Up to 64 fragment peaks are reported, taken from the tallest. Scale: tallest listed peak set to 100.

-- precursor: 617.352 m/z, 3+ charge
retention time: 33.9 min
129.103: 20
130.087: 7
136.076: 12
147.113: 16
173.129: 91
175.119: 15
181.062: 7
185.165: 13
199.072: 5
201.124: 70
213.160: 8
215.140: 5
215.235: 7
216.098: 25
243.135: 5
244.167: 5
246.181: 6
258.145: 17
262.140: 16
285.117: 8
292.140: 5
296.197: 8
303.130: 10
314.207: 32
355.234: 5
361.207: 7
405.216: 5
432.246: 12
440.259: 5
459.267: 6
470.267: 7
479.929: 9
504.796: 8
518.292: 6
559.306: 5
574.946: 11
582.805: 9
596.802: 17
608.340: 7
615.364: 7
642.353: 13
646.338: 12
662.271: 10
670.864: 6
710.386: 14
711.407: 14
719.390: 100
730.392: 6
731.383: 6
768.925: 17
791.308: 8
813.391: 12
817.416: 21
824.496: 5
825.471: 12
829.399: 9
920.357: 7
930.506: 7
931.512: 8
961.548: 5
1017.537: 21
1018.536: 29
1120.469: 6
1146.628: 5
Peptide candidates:
  TVIVPGHGQHLTGLGHVK: firm
Mods: none
Theoretical neutral mass: 1849.0323 Da
Cleavages seen: 9 of 17
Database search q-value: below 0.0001
Source protein: 38 kDa ribosome-associated protein (38, D8LDG3)
Position in protein: 231-248
Taxon: Ectocarpus siliculosus
Neutral mass: 1849.034 Da
Fragment matches: 129.10 y1-H2O+; 130.09 y1-NH3+; 147.11 y1+; 173.13 a2+; 185.17 int. VI-CO; 201.12 b2+; 213.16 int. VI; 215.14 int. LT; 246.18 y2+; 292.14 int. PGH; 296.20 b3-H2O+; 314.21 b3+; 440.26 y4+; 642.35 y12++; 670.86 y13++; 710.39 y14-H2O++; 719.39 y14++; 768.93 y15++; 824.50 y8+; 825.47 y16++

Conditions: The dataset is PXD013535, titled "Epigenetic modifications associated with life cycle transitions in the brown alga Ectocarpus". Sample origin: Ectocarpus siliculosus. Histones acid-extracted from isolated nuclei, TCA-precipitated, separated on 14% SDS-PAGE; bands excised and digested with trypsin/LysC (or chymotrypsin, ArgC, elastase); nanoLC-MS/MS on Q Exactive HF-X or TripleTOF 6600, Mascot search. Sample conditions: strain: Ec32; material: histones from isolated nuclei; extract: acid-extracted histones, SDS-PAGE gel band, protease digest. The digesting enzyme was trypsin. Fragmentation by HCD; spectra measured on Q Exactive HF-X.